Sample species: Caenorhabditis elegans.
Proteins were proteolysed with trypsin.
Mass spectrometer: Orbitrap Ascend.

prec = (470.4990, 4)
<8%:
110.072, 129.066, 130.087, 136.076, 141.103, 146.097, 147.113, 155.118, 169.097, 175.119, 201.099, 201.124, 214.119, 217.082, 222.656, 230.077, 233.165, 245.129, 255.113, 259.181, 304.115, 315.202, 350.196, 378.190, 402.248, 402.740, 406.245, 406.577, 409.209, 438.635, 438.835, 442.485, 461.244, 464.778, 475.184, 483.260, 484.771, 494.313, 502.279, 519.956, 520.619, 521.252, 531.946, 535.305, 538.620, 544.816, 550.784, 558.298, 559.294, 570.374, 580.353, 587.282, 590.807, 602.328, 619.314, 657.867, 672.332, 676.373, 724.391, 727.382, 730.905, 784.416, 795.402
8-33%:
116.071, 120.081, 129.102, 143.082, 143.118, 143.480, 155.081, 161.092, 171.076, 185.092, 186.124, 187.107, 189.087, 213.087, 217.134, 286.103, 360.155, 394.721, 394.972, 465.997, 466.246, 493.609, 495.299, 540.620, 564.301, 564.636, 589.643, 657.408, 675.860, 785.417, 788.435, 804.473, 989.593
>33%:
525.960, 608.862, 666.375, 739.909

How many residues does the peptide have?
It has 17 residues.

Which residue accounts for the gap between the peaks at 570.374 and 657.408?
The interval measures 87.034 and matches serine (S), residue mass 87.032.

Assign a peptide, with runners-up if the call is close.
STDPFDGGIK(+57.02)FSVRPAK (strong)

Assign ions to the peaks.
525.960 [y14³⁺] | 666.375 [y12²⁺] | 739.909 [y13²⁺] | 608.862 [y11²⁺] | 171.076 [b2-H2O] | 564.636 [y15³⁺ iso1] | 804.473 [y7] | 120.081 [F immonium] | 564.301 [y15³⁺] | 161.092 [a2] | 189.087 [b2] | 286.103 [b3-H2O] | 185.092 [internal-DP-CO] | 217.134 [internal-PF-CO] | 657.408 [y6] | 495.299 [y8²⁺] | 129.102 [y1-H2O] | 466.246 [parent-NH3⁴⁺] | 788.435 [y14²⁺] | 360.155 [internal-DPF] | 465.997 [parent-H2O⁴⁺] | 394.721 [y14⁴⁺] | 989.593 [y8] | 493.609 [y13³⁺] | 394.972 [y14⁴⁺ iso1] | 187.107 [internal-SV] | 213.087 [internal-DP] | 580.353 [y10²⁺] | 169.097 [internal-PA] | 147.113 [y1] | 406.577 [y11³⁺ iso1] | 315.202 [y3] | 406.245 [y11³⁺] | 730.905 [y13-H2O²⁺] | 245.129 [internal-PF] | 130.087 [y1-NH3] | 304.115 [b3] | 217.082 [internal-TD] | 141.103 [internal-PA-CO] | 201.124 [y2-NH3] | 475.184 [internal-DPFD] | 657.867 [y12-NH3²⁺] | 587.282 [internal-PFDGGI] | 570.374 [y5] | 230.077 [internal-DGG] | 402.740 [y7²⁺]